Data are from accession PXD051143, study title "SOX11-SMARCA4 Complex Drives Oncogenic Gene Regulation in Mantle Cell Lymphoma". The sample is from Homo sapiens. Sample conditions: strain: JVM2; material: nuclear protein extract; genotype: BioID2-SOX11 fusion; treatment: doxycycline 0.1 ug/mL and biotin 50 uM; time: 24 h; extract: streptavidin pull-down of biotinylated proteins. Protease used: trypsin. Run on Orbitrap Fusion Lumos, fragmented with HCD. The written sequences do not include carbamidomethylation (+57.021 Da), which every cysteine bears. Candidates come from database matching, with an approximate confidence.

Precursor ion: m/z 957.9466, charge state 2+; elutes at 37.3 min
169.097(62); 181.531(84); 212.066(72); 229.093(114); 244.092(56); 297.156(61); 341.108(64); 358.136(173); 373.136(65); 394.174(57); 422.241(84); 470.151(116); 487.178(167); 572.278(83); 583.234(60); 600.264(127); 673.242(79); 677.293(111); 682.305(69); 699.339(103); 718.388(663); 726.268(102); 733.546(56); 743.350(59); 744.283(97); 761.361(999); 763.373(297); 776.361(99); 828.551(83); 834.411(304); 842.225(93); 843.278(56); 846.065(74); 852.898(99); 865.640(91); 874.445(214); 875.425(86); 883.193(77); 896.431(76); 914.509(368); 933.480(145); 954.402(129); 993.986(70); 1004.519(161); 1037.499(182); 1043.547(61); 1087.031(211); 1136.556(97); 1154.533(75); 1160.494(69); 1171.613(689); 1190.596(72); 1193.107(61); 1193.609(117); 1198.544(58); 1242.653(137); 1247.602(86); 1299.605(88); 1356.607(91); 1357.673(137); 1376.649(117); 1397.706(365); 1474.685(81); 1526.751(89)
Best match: AGGGDAEDAPSLLPGGGVSCK, 0.85
Molecular formula: C78H127N23O31S
Calculated monoisotopic mass: 1913.8789 Da
Explained intensity: 32%
Backbone bonds with an ion: 7 of 20
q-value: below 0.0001
Protein's organism: Homo sapiens
Stretches of unproven order: A1-D5, A6-E7, P10-L12, P14-V18, S19-K21
Explained peaks: 761.361 is y8 | 1171.613 is y12 | 874.445 is y9 | 358.136 is b5 | 1357.673 is y14 | 1242.653 is y13 | 726.268 is b9-H2O | 744.283 is b9 | 673.242 is b8 | 1154.533 is b13 | 373.136 is int(GDAE) | 743.350 is y8-H2O | 394.174 is y3 | 244.092 is int(GDA)